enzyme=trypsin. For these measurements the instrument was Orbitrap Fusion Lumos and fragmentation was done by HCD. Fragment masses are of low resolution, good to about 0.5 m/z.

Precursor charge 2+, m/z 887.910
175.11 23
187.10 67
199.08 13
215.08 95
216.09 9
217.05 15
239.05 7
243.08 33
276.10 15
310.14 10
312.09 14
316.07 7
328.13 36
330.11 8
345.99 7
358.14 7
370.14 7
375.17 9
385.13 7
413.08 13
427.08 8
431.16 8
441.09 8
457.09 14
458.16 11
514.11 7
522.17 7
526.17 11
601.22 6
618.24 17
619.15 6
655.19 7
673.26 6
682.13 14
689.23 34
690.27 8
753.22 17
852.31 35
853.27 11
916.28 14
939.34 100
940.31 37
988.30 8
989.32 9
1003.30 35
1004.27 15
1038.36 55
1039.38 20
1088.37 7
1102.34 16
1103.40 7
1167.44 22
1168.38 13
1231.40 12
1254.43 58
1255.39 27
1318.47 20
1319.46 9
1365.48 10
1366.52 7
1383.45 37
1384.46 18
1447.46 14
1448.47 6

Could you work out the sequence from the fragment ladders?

Precursor m/z 887.910, charge 2+, neutral mass 1773.805 Da.

y series | from C-terminus | start H2O + H+ (19.018):
y1 175.11: +156.09 = R
y2 276.10: +100.99 = T
y3 375.17: +99.07 = V
y4 522.17: +147.00 = tentatively F, or M(+15.99)
y5 682.13: +159.96 = C(+57.02)
y6 753.22: +71.09 = A
y7 916.28: +163.06 = Y
y8 1003.30: +87.02 = S
y9 1102.34: +99.04 = V
y10 1231.40: +129.06 = E
y11 1318.47: +87.07 = S
y12 1447.46: +128.99 = E
Remainder from the last y ion to MH+: 327.35 = a gap, left open

b ions in order from the N-terminus, measured from a proton (1.007):
b2 215.08: +214.07 = a gap that may be D + V, or L/I + T (this step gives no order)
b3 328.13: +113.05 = L/I
b4 457.09: +128.96 = E
b6 673.26: +216.17 = a gap that may be D + T, or E + S (this step gives no order)

From these steps alone: [214.07 Da]LESEVSYAC[Carbamidomethyl][147.00 Da]VTR. Read L as L or I.

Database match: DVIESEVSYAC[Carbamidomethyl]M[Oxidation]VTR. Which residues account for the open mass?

DV accounts for the 214.07 gap (calc. 214.095).
M[Oxidation] accounts for the 147.00 gap (calc. 147.035).
Calculated mass 1773.791 Da; observed 1773.805 Da.

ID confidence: near certain, 99%
What each peak is:
- 175.11: y1
- 187.10: a2
- 215.08: b2
- 276.10: y2
- 310.14: b3-H2O
- 328.13: b3
- 358.14: y3-NH3
- 375.17: y3
- 457.09: b4
- 522.17: y4
- 526.17: b5-H2O
- 655.19: b6-H2O
- 673.26: b6
- 682.13: y5
- 753.22: y6
- 916.28: y7
- 1003.30: y8
- 1004.27: y8 M+1
- 1102.34: y9
- 1103.40: y9 M+1
- 1231.40: y10
- 1318.47: y11
- 1319.46: y11 M+1
- 1447.46: y12
- 1448.47: y12 M+1